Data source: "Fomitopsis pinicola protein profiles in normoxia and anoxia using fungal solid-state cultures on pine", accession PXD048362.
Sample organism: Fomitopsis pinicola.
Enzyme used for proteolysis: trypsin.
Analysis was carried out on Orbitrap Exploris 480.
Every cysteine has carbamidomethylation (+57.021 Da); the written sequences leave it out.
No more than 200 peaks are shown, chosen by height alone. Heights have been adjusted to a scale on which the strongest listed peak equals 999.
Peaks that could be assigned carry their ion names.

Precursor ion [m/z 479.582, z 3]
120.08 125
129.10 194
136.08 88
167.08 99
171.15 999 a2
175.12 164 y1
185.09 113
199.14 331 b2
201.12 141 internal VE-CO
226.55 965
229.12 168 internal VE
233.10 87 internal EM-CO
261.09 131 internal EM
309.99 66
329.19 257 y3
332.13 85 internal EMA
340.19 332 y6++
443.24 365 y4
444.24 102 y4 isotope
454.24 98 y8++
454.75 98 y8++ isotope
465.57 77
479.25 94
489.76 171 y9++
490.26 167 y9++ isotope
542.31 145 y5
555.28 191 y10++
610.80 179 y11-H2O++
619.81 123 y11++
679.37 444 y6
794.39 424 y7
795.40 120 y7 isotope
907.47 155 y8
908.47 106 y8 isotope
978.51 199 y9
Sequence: VVEMALDHVNPGR
Match confidence: confident, 99%
Modified residues: none; Chemical formula: C61H101N19O19S; Theoretical neutral mass: 1435.7242 Da; Backbone bonds with an ion: 10 of 12